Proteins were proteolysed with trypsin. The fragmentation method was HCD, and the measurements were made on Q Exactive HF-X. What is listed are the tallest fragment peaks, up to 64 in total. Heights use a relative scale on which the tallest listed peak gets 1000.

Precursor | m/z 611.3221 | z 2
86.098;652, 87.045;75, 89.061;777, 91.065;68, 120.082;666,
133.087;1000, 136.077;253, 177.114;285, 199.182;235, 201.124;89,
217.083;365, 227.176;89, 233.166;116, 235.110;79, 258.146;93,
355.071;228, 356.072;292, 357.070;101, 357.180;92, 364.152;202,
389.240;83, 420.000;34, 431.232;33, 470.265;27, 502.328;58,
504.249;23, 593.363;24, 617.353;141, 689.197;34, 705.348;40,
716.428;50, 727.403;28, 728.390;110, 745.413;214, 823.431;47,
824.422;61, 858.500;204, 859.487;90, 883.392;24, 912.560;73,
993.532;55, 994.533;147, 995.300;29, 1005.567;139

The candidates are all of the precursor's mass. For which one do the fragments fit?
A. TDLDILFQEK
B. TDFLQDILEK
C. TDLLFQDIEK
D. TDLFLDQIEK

B. Series b and y, matched ions: 2 for A, 8 for B, 3 for C and 5 for D.

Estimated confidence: 99%
Peak labels:
| m/z | ion |
|---|---|
| 120.082 | immonium F |
| 86.098 | immonium L/I |
| 217.083 | b2 |
| 745.413 | y6 |
| 858.500 | y7 |
| 364.152 | b3 |
| 617.353 | y5 |
| 1005.567 | y8 |
| 728.390 | y6-17 |
| 258.146 | y2-18 |
| 357.180 | LQD internal |
| 389.240 | y3 |
| 502.328 | y4 |
| 727.403 | y6-18 |
| 470.265 | LQDI internal |
| 504.249 | DFLQ internal |